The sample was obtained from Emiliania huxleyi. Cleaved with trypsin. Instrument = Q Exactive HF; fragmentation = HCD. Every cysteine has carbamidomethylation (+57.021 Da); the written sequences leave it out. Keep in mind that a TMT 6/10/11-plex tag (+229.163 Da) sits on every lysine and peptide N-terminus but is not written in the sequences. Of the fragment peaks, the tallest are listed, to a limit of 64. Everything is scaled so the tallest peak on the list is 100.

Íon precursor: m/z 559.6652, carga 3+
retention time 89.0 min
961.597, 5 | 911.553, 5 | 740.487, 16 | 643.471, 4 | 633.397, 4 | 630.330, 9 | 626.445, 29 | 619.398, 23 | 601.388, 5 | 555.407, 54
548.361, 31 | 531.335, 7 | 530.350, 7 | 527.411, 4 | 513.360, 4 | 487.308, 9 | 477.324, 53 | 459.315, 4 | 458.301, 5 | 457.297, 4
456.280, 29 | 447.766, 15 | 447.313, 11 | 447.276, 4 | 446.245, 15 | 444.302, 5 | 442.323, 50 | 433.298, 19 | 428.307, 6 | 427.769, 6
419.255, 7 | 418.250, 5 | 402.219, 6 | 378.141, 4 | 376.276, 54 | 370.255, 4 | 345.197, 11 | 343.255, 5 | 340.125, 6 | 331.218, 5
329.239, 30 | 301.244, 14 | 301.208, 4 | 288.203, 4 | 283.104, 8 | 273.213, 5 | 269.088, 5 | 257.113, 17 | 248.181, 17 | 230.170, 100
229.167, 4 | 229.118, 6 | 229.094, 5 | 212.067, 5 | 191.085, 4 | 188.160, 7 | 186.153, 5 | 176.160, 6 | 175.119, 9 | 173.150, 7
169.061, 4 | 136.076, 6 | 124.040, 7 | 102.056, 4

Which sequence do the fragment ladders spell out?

Neutral precursor mass: 1675.974 Da, from m/z 559.6652 at charge 3+.

Here is the y series, read from the C-terminus and starting from water plus a proton (19.018):
y1 376.276: +357.258 = K(+229.16)
y2 477.324: +101.048 = T
y3 548.361: +71.037 = A
y4 619.398: +71.037 = A
How far from the last y ion to MH+? 1057.58 = a gap, left open

b-ion ladder, read starting at the N-terminus, from a single proton (1.007):
b1 329.239: +328.232 = V with the terminal +229.16
b2 442.323: +113.084 = L/I
b3 555.407: +113.084 = L/I
b4 626.445: +71.038 = A
b5 740.487: +114.042 = N
b7 911.553: +171.066 = a gap that fits G + N (order open)

Across the two ladders, b 911.553 to the complement of y 619.398: 147.04 = M(+15.99)

The steps fix VLLAN[171.066 Da]M[+15.9949]AATK, where a mass stands for residues that they leave open. Read L as L or I.

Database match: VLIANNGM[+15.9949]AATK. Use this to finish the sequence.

The gap of 171.066 is NG, calculated 171.064.
The peptide's calculated mass is 1675.970 Da.

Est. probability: 99%
Marked peaks:
376.276	y1
477.324	y2
548.361	y3
619.398	y4
329.239	b1
442.323	b2
555.407	b3
626.445	b4
740.487	b5
911.553	b7
459.315	y2-H2O
530.350	y3-H2O
531.335	y3-NH3
601.388	y4-H2O
301.244	a1
527.411	a3
229.094	int. NN
230.170	cleaved tag